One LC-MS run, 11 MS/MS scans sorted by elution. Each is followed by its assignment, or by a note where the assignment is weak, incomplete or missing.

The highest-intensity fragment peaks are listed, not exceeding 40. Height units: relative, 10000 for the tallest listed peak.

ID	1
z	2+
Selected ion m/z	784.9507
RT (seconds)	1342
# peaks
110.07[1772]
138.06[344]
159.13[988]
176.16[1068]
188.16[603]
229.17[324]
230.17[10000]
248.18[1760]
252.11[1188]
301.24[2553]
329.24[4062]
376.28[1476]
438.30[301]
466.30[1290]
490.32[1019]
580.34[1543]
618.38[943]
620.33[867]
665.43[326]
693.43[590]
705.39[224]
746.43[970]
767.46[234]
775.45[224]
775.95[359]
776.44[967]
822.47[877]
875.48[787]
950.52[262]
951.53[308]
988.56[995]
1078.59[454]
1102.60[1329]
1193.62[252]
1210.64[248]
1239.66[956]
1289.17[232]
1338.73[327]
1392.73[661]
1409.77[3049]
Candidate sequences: {"(tmt)-VHNLEQQNK(tmt) picked at isotope +1": "99%"}
Share of listed intensity explained: 76%
Measured neutral mass: 1567.887 Da (M+1 peak)
Order taken from the database: none
Fragment annotation:
110.07 H immonium
230.17 cleaved tag
252.11 internal HN
301.24 a1
329.24 b1
376.28 y1
438.30 a2
466.30 b2
490.32 y2
580.34 b3
618.38 y3
620.33 y8^2+
665.43 a4
693.43 b4
746.43 y4
775.45 precursor-H2O^2+
775.95 precursor-NH3^2+
822.47 b5
875.48 y5
950.52 b6
951.53 b6 M+1
988.56 y6
1078.59 b7
1102.60 y7
1239.66 y8

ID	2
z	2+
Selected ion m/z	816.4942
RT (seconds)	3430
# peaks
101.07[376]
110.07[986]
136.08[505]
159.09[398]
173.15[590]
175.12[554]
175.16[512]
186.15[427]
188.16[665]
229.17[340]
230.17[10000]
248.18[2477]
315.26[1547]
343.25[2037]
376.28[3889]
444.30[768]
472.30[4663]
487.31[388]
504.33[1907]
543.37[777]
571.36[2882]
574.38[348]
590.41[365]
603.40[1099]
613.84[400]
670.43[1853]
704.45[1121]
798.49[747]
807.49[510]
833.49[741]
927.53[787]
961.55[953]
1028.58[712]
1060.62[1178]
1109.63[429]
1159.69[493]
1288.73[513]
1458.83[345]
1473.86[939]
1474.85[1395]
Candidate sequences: {"(tmt)-LEVVQETVQK(tmt) picked at isotope +1": "99%"}
Share of listed intensity explained: 77%
Measured neutral mass: 1630.974 Da (M+1 peak)
Order taken from the database: none
Fragment annotation:
101.07 Q immonium
230.17 cleaved tag
315.26 a1
343.25 b1
376.28 y1
444.30 a2
472.30 b2
487.31 y2-NH3
504.33 y2
543.37 a3
571.36 b3
603.40 y3
670.43 b4
704.45 y4
798.49 b5
833.49 y5
927.53 b6
961.55 y6
1028.58 b7
1060.62 y7
1109.63 b8-H2O
1159.69 y8
1288.73 y9

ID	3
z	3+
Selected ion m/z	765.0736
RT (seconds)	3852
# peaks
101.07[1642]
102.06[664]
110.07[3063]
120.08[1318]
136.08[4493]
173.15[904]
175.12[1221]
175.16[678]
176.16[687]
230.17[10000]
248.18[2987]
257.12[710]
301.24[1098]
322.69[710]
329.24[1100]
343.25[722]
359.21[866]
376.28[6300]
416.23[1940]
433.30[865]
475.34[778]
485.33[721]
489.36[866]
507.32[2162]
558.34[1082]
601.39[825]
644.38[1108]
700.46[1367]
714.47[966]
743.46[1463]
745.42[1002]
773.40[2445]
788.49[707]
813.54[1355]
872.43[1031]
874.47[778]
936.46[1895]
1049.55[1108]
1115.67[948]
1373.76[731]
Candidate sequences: {"(tmt)-QGTQEYIQQLETHMK(tmt) picked at isotope +1": "98%"}
Share of listed intensity explained: 57%
Measured neutral mass: 2292.199 Da (M+1 peak)
Order taken from the database: Q1-E5, Q8-L10
Fragment annotation:
101.07 Q immonium
102.06 E immonium
110.07 H immonium
136.08 Y immonium
230.17 cleaved tag
322.69 y3^2+
376.28 y1
507.32 y2
644.38 y3
745.42 y4
773.40 b5
874.47 y5
936.46 b6
1049.55 b7

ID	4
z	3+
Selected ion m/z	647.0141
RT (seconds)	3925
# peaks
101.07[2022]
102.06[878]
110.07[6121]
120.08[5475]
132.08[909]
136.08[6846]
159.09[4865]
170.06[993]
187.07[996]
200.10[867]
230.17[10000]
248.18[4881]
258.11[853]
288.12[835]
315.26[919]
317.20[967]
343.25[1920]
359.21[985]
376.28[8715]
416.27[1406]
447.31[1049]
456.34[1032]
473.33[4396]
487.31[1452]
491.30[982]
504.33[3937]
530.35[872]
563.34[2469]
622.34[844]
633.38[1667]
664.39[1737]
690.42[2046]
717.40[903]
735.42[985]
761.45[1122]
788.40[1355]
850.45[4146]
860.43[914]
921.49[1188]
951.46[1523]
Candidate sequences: {"(tmt)-SVFTADAQEAWQK(tmt)": "99%"}
Precursor mass error: -2.5 ppm
Share of listed intensity explained: 59%
Measured neutral mass: 1938.020 Da
Cleavage: one end was not made by the enzyme
Order taken from the database: Q8-E9
Fragment annotation:
101.07 Q immonium
102.06 E immonium
120.08 F immonium
159.09 W immonium
187.07 internal AD
200.10 internal AQ
230.17 cleaved tag
258.11 internal QE
288.12 internal TAD
317.20 b1
376.28 y1
416.27 b2
487.31 y2-NH3
504.33 y2
563.34 b3
664.39 b4
690.42 y3
735.42 b5
761.45 y4
850.45 b6
921.49 b7

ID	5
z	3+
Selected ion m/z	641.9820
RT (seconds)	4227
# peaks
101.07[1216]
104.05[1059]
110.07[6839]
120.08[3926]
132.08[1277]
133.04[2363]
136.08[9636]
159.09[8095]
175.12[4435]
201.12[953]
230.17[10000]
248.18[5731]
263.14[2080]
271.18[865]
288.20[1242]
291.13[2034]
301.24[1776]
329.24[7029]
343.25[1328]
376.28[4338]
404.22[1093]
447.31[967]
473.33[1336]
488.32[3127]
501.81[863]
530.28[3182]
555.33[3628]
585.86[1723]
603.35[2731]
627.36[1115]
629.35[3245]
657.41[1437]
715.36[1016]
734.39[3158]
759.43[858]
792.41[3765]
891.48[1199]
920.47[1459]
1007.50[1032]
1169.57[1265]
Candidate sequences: {"(tmt)-VPEC(cam)NSSWMDTVIR picked at isotope +1": "98%"}
Share of listed intensity explained: 46%
Measured neutral mass: 1922.924 Da (M+1 peak)
Order taken from the database: P2-E3, N5-S6, T11-V12
Fragment annotation:
104.05 M immonium
133.04 C(cam) immonium
159.09 W immonium
175.12 y1
230.17 cleaved tag
271.18 y2-NH3
288.20 y2
301.24 a1
329.24 b1
488.32 y4
555.33 b3
603.35 y5
715.36 b4
734.39 y6
920.47 y7
1007.50 y8

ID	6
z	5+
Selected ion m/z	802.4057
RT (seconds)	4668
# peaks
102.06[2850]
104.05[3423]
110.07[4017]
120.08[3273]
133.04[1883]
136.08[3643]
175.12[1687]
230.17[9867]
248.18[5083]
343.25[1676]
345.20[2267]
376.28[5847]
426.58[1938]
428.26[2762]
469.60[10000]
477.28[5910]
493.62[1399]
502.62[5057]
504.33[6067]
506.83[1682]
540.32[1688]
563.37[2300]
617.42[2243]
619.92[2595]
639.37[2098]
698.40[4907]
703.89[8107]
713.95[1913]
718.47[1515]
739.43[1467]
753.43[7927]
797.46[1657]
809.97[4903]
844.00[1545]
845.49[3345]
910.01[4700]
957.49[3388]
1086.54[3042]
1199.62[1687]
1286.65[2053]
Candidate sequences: {"(tmt)-DHNK(tmt)PINEVLAEMTNGGVDYSLEC(cam)VGNVAVM(ox)R picked at isotope +2": "55%", "(tmt)-DHNK(tmt)PINEVLAEM(ox)TNGGVDYSLEC(cam)VGNVAVMR picked at isotope +2": "30%", "(tmt)-DHNK(tmt)PINEVLAEM(ox)TN(deam)GGVDYSLEC(cam)VGNVAVMR picked at isotope +1": "5%"}
Measured neutral mass: 4006.992 Da (M+2 peak)
Fragment annotation, taking the likeliest candidate:
102.06 E immonium
104.05 M immonium
110.07 H immonium
133.04 C(cam) immonium
136.08 Y immonium
175.12 y1
230.17 cleaved tag
345.20 b1
426.58 b7^3+
428.26 y4-CH4SO
469.60 b8^3+
477.28 b4^2+
502.62 b9^3+
540.32 b10^3+
639.37 b7^2+
698.40 y7-CH4SO
703.89 b8^2+
753.43 b9^2+
797.46 y8-CH4SO
809.97 b10^2+
845.49 b11^2+
910.01 b12^2+
957.49 y9-CH4SO
1086.54 y10-CH4SO
1199.62 y11-CH4SO
1286.65 y12-CH4SO

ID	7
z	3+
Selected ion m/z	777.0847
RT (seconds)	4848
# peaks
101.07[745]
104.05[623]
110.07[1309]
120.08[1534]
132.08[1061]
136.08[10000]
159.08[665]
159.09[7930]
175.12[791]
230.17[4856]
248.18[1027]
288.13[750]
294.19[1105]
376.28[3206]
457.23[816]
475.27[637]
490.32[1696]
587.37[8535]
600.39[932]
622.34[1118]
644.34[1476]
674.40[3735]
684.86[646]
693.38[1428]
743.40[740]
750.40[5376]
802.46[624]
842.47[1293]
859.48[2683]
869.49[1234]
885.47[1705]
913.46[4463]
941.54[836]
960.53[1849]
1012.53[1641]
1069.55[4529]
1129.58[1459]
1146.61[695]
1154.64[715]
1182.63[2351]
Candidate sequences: {"(tmt)-GTSFAGYVGLWTGQSPNK(tmt) picked at isotope +1": "99%"}
Share of listed intensity explained: 86%
Measured neutral mass: 2328.232 Da (M+1 peak)
Order taken from the database: G1-S3
Fragment annotation:
101.07 Q immonium
120.08 F immonium
136.08 Y immonium
159.08 internal TG
159.09 W immonium
230.17 cleaved tag
288.13 internal WT
294.19 y3^2+
376.28 y1
475.27 b3
490.32 y2
587.37 y3
622.34 b4
674.40 y4
693.38 b5
750.40 b6
802.46 y5
859.48 y6
885.47 a7
913.46 b7
960.53 y7
1012.53 b8
1069.55 b9
1129.58 y8-NH3
1146.61 y8
1154.64 a10
1182.63 b10

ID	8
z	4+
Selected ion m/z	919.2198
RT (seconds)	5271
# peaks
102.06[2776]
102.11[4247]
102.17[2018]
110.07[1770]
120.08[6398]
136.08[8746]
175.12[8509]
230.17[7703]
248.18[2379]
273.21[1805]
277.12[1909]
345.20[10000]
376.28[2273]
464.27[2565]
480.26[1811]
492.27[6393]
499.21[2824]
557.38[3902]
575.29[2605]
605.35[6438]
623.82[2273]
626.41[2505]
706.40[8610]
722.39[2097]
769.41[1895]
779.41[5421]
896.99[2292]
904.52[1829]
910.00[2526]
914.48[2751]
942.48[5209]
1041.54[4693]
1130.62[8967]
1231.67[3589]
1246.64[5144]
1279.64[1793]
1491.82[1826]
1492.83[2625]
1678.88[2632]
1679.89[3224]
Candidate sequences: {"(tmt)-SYIEGYVPSQADVAVFEAISAPPPADLC(cam)HALR picked at isotope +1": "90%"}
Share of listed intensity explained: 46%
Measured neutral mass: 3672.850 Da (M+1 peak)
Order taken from the database: S1-Y2, I3-E4, P8-A21, P23-D26, L27-L31
Fragment annotation:
102.06 E immonium
110.07 H immonium
120.08 F immonium
136.08 Y immonium
175.12 y1
230.17 cleaved tag
480.26 b2
499.21 internal PSQAD
575.29 y10^2+
623.82 y11^2+
722.39 b4
769.41 y6
779.41 b5
914.48 a6
942.48 b6
1041.54 b7
1246.64 y11

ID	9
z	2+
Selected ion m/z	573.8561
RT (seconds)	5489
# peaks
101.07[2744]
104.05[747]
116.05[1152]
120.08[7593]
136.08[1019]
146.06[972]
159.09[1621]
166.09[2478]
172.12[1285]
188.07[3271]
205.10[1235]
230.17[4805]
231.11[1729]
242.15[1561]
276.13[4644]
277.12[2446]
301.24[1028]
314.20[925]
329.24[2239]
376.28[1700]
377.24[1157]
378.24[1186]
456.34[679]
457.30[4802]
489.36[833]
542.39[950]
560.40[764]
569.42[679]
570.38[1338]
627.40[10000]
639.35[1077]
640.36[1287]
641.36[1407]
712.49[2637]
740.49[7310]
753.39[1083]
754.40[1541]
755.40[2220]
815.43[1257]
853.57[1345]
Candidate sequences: {"(tmt)-VQIGLLQF": "99%"}
Precursor mass error: -3.0 ppm
Share of listed intensity explained: 65%
Measured neutral mass: 1145.698 Da
Cleavage: one end was not made by the enzyme
Order taken from the database: none
Fragment annotation:
101.07 Q immonium
120.08 F immonium
166.09 y1
230.17 cleaved tag
242.15 internal QI
276.13 y2-H2O
277.12 y2-NH3
301.24 a1
329.24 b1
457.30 b2
542.39 a3
570.38 b3
627.40 b4
712.49 a5
740.49 b5
853.57 b6

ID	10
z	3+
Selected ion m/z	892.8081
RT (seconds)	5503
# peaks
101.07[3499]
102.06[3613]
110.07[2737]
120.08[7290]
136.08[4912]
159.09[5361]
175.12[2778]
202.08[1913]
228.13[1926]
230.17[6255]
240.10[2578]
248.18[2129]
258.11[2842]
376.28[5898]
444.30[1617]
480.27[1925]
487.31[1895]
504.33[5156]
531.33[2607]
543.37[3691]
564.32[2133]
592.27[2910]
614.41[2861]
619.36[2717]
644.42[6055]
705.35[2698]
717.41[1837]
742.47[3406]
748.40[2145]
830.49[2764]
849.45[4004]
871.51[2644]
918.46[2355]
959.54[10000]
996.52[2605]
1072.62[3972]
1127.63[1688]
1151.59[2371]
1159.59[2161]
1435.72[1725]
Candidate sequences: {"(tmt)-TVTIWEIINSEYFTEDQK(tmt) picked at isotope +2": "95%"}
Share of listed intensity explained: 65%
Measured neutral mass: 2675.402 Da (M+2 peak)
Order taken from the database: T1-T3, I8-E11
Fragment annotation:
101.07 Q immonium
102.06 E immonium
120.08 F immonium
136.08 Y immonium
159.09 W immonium
202.08 internal NS
228.13 internal IN
230.17 cleaved tag
376.28 y1
487.31 y2-NH3
504.33 y2
531.33 b3
619.36 y3
644.42 b4
748.40 y4
830.49 b5
849.45 y5
959.54 b6
996.52 y6
1072.62 b7
1159.59 y7

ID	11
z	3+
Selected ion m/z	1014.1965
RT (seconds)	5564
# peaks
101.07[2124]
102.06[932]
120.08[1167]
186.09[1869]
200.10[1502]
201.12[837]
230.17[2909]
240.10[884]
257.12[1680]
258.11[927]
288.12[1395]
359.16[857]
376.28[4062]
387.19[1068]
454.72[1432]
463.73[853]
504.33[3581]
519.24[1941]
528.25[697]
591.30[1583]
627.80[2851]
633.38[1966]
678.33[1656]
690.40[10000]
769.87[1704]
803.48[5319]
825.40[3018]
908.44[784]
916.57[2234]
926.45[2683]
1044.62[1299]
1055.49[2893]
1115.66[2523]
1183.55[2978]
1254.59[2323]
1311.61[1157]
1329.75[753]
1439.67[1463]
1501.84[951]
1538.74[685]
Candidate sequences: {"(tmt)-MTESFTEQAGQVTADVAQLLGEQK(tmt) picked at isotope +1": "99%"}
Share of listed intensity explained: 88%
Measured neutral mass: 3039.568 Da (M+1 peak)
Order taken from the database: M1-E3, T13-A14, D15-V16
Fragment annotation:
101.07 Q immonium
102.06 E immonium
120.08 F immonium
186.09 internal GQ
200.10 internal QA
201.12 internal VT
230.17 cleaved tag
240.10 internal EQ-H2O
257.12 internal QAG
258.11 internal EQ
288.12 internal TAD
359.16 internal TEQ
376.28 y1
387.19 internal VTAD
504.33 y2
591.30 b3
633.38 y3
678.33 b4
690.40 y4
803.48 y5
825.40 b5
908.44 b6-H2O
916.57 y6
926.45 b6
1044.62 y7
1055.49 b7
1115.66 y8
1183.55 b8
1254.59 b9
1311.61 b10
1329.75 y10
1439.67 b11
1501.84 y12
1538.74 b12

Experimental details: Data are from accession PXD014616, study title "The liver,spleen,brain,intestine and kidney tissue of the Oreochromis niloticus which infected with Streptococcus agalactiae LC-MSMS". Sample: Oreochromis niloticus niloticus. Nile tilapia were infected with a virulent Streptococcus agalactiae strain (HN016) or its attenuated passage-derived strain (YM001), alongside uninfected controls, to study how the pathogen causes acute meningitis. Host tissues were analysed by TMT-labelled quantitative proteomics with high-pH peptide fractionation. Recorded for this sample: fraction: 10. Enzyme used for proteolysis: trypsin. Run on Q Exactive, fragmented with HCD.